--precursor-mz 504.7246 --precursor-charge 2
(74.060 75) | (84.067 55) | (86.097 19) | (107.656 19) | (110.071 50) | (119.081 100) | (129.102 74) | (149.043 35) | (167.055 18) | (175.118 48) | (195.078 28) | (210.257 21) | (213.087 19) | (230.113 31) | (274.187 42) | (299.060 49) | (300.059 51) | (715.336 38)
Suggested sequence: TQDNM[+15.9949]EVR
Confidence in the match: probable, 90%
Modifications: oxidation on M5
Molecular formula: C38H65N13O17S
Theoretical neutral mass: 1007.4342 Da
Precursor error: +0.4 ppm
Share of listed intensity explained: 33%
Bond coverage: 3 of 7
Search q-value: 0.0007
Organism: Streptococcus pneumoniae
Measured neutral mass: 1007.435 Da
Matched peaks: 74.06 = a1 | 175.12 = y1 | 274.19 = y2 | 715.34 = y6-CH4SO | 230.11 = b2 | 213.09 = b2-NH3

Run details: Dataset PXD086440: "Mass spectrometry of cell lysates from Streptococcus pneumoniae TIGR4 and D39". Species listed for the study: Streptococcus pneumoniae TIGR4 and Streptococcus pneumoniae D39. Protein digestion was performed with trypsin. The spectra were recorded on Q Exactive HF.